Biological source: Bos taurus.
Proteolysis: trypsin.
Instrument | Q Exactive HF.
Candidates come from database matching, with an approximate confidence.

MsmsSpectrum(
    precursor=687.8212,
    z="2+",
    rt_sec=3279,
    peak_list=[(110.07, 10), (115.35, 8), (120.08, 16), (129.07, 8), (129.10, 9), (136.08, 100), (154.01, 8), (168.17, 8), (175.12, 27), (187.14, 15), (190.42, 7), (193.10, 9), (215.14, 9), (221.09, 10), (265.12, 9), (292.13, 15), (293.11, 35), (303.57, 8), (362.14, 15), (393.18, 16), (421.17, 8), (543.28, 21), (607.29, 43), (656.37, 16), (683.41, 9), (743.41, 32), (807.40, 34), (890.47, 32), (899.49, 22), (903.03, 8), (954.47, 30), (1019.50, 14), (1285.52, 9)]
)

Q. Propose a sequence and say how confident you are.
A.
1) AGYEFSLGM(+15.99)VER, 99%

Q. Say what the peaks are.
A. 120.08 imm(F); 129.07 b2; 136.08 imm(Y); 175.12 y1; 193.10 int GY-CO; 221.09 int GY; 265.12 int YE-CO; 292.13 b3; 293.11 int YE; 393.18 a4; 421.17 b4; 543.28 y5-CH4SO; 607.29 y5; 656.37 y6-CH4SO; 743.41 y7-CH4SO; 807.40 y7; 890.47 y8-CH4SO; 954.47 y8

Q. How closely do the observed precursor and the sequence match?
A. Calculation gives m/z 687.8216, hence an error of -0.5 ppm.

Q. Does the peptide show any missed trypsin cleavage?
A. Missed sites: 0.